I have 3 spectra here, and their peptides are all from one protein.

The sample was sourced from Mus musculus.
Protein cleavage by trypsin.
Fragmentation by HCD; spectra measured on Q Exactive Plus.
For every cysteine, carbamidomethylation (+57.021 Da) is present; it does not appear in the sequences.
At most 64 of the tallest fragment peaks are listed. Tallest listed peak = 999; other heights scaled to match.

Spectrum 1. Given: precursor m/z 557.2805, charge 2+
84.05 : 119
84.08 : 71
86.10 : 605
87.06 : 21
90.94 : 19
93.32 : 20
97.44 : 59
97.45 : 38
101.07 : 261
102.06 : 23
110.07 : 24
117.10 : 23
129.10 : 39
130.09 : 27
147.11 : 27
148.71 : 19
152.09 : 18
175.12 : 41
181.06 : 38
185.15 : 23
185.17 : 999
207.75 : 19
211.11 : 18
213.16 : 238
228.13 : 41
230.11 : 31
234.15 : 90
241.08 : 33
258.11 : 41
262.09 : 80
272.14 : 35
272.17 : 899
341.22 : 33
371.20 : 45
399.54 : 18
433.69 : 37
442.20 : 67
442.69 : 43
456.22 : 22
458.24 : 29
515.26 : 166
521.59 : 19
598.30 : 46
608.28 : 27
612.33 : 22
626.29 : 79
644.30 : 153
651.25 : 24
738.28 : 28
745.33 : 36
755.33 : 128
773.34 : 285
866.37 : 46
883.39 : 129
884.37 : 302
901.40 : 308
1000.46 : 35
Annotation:
- a2, 185.17
- imm(L/I), 86.10
- y8, 901.40
- y8-NH3, 884.37
- y7, 773.34
- imm(Q), 101.07
- b2, 213.16
- y5, 515.26
- y6, 644.30
- y8-H2O, 883.39
- y7-H2O, 755.33
- imm(E-H2O), 84.05
- y2, 234.15
- y6-H2O, 626.29
- imm(K-NH3), 84.08
- y8-H2O^2+, 442.20
- y3, 371.20
- y8-NH3^2+, 442.69
- VQ internal, 228.13
- QE internal, 258.11
- y1-H2O, 129.10
- y9, 1000.46
- b3, 341.22
- QE-CO internal, 230.11
- y4, 458.24
- y1, 147.11
- y1-NH3, 130.09
- imm(H), 110.07
- imm(E), 102.06
Best hit: LVQEQ[Deamidated]GSHSK
How sure: 99%
Lower-ranked matches: nothing close

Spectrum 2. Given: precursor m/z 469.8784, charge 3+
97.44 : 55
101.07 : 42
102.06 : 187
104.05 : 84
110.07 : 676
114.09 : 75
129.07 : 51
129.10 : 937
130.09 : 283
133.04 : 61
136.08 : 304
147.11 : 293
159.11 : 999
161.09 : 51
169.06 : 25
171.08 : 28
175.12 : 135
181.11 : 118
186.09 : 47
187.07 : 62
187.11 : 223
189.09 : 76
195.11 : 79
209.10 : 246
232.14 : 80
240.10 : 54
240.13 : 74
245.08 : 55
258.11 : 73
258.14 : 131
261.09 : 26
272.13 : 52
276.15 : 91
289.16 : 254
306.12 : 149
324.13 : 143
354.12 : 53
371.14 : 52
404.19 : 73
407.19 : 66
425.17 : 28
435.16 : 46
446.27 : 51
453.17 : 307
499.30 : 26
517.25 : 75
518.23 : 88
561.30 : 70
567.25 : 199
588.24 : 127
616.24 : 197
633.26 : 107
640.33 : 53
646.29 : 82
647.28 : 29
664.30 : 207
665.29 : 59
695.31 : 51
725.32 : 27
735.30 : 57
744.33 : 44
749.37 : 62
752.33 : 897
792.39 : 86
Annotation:
- y1-H2O, 129.10
- imm(H), 110.07
- b4, 453.17
- imm(Y), 136.08
- y1, 147.11
- y1-NH3, 130.09
- b2, 209.10
- y5, 664.30
- b5, 616.24
- imm(E), 102.06
- b3-H2O, 306.12
- b3, 324.13
- y2-H2O, 258.14
- a5, 588.24
- a2, 181.11
- y2, 276.15
- y4-NH3, 518.23
- y6, 792.39
- imm(M), 104.05
- y5-H2O, 646.29
- y4-H2O, 517.25
- y3, 407.19
- b4-H2O, 435.16
- b6, 744.33
- imm(Q), 101.07
- a4, 425.17
Best hit: HADQ[Deamidated]YKEQMEK
How sure: 99%
Lower-ranked matches: nothing close

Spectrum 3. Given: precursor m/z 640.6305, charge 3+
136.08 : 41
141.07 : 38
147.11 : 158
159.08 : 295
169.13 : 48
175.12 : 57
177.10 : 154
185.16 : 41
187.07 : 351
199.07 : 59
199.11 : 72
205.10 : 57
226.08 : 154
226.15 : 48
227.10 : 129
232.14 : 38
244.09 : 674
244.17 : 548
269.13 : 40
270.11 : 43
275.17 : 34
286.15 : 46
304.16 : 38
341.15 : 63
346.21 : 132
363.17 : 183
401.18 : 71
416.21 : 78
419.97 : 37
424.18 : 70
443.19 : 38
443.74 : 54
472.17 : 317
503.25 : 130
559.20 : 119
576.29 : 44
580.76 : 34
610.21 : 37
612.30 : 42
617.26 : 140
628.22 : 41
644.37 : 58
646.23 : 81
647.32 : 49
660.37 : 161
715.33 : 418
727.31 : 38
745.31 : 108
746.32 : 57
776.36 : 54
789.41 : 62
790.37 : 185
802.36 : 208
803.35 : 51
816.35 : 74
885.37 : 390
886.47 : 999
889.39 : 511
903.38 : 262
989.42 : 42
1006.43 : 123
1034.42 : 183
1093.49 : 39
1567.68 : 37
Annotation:
- y8, 886.47
- b8-H2O, 885.37
- b8, 903.38
- b9, 1034.42
- y6, 660.37
- y1, 147.11
- b5, 617.26
- y3, 346.21
- a9, 1006.43
- b6, 745.31
- b7, 816.35
- b3, 401.18
- PEN internal, 341.15
- y7, 789.41
- y8^2+, 443.74
- b2, 286.15
- PENTVA internal, 612.30
- b2-NH3, 269.13
- b6-H2O, 727.31
- b8-H2O^2+, 443.19
- y2, 275.17
Best hit: ERN[Deamidated]TDQASMPENTVAQK
How sure: 95%
Lower-ranked matches: nothing close

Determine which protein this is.
Myosin-10 (Myh10, Q61879).